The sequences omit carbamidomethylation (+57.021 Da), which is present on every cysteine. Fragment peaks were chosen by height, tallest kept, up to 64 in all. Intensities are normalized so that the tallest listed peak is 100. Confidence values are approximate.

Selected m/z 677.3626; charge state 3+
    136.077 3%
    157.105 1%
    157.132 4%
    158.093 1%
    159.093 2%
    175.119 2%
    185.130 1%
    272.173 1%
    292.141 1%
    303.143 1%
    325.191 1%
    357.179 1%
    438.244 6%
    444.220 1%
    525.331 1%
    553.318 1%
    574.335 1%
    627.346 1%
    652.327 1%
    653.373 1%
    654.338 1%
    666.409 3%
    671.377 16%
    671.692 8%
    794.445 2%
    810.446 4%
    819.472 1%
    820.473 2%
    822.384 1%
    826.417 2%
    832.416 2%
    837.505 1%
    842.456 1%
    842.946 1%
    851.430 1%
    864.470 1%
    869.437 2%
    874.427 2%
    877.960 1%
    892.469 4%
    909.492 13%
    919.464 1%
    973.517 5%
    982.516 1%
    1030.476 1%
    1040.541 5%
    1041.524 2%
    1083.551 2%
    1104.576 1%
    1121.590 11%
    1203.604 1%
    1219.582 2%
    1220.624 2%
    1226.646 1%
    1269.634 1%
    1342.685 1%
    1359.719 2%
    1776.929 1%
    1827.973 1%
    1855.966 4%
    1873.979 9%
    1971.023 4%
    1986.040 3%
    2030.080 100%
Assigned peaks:
175.12	y1
574.34	y5
671.38	y6
1121.59	y9
832.42	y13^2
1776.93	y14
1873.98	y15
553.32	b4
666.41	b5
909.49	b7
1040.54	b8
1203.60	b9
1359.72	b10
842.46	b13^2
877.96	b14^2
1855.97	b15
158.09	y1-NH3
444.22	y4-NH3
653.37	y6-H2O
810.45	y7-NH3
973.52	y8-NH3
1104.58	y9-NH3
1219.58	y10-NH3
325.19	b5-NH3^2
892.47	b7-NH3
1342.69	b10-NH3
869.44	b14-NH3^2
919.46	b15-H2O^2
525.33	a4
1827.97	a15
671.69	p-NH3^3
2030.08	p
357.18	int LQD
136.08	imm Y
159.09	imm W
Peptide call: RPLWLQDMYRPLNATR (confidence 99%)
Precursor mass error: -1.0 ppm
Intensity explained: 80%
Bonds covered: 13 of 15
Precursor neutral mass: 2029.066 Da
Residues the ladder does not order: Q6-D7, L12-N13

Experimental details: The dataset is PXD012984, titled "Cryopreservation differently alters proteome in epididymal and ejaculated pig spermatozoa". Organism of origin: Sus scrofa domesticus. The sample: material: spermatozoa. Protease: trypsin. Acquisition was done on TripleTOF 5600.